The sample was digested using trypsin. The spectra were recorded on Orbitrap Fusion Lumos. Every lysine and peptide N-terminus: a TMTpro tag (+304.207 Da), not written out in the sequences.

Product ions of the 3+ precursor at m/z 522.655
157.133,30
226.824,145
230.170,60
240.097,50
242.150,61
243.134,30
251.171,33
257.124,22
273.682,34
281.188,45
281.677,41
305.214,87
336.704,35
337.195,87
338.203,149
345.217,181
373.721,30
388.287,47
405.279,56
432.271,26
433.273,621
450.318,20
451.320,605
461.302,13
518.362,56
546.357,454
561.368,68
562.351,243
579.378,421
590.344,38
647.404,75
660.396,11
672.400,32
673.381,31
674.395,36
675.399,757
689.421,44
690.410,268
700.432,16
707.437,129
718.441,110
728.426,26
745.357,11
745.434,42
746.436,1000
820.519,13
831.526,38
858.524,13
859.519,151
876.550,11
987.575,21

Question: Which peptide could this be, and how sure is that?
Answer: QIEALQQK
Match confidence: 0.99
Alternative assignments: nothing close

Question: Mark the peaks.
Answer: 451.320 [y1] | 579.378 [y2] | 707.437 [y3] | 820.519 [y4] | 433.273 [b1] | 546.357 [b2] | 675.399 [b3] | 746.436 [b4] | 859.519 [b5] | 987.575 [b6] | 561.368 [y2-H2O] | 562.351 [y2-NH3] | 281.677 [y2-NH3++] | 689.421 [y3-H2O] | 690.410 [y3-NH3] | 728.426 [b4-H2O] | 405.279 [a1] | 518.362 [a2] | 647.404 [a3] | 718.441 [a4] | 831.526 [a5] | 242.150 [LQ internal] | 243.134 [IE internal] | 257.124 [QQ internal] | 305.214 [tag ion]